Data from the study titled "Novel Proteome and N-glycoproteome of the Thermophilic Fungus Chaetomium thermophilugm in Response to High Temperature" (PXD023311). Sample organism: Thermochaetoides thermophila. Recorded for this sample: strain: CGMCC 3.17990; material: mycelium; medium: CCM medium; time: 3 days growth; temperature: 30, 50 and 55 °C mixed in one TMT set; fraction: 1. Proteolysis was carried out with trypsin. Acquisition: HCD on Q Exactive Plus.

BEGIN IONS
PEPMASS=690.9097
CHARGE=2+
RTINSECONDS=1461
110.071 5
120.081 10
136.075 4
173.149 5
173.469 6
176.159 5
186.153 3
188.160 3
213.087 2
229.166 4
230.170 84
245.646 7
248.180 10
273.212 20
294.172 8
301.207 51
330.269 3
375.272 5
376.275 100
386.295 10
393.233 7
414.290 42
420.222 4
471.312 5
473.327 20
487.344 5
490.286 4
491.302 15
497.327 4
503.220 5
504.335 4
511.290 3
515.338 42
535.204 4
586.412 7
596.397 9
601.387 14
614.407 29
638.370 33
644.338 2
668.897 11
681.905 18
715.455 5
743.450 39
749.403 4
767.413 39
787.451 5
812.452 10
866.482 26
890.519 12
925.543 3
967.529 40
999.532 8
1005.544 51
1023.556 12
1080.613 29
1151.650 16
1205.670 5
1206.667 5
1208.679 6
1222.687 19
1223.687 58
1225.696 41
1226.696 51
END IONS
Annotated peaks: 376.275 y1 +K(tmt); 491.302 y2 +D; 638.370 y3 +F; 767.413 y4 +E; 866.482 y5 +V; 967.529 y6 +T; 1080.613 y7 +L; 301.207 b1 +(tmt)-A; 414.290 b2 +L; 515.338 b3 +T; 614.407 b4 +V; 743.450 b5 +E; 890.519 b6 +F; 1005.544 b7 +D; 749.403 y4-H2O; 497.327 b3-H2O; 596.397 b4-H2O; 273.212 a1; 386.295 a2; 487.344 a3; 586.412 a4; 715.455 a5; 681.905 prec-H2O²⁺; 120.081 Imm-F; 230.170 cleaved tag
Proposed sequence: (tmt)-ALTVEFDK(tmt), 99%
Modifications: a TMT 6/10/11-plex tag on the N-terminus and a TMT 6/10/11-plex tag on K8; Elemental formula: C58[13C]8H107N11[15N]2O18; Monoisotopic mass: 1379.8066 Da; Error: -1.3 ppm; Matched intensity: 65%; Bond coverage: 7 of 7; From protein: DM2 domain-containing protein (CTHT_0007300, G0RYN3); Measured neutral mass: 1379.805 Da; Stretches of unproven order: none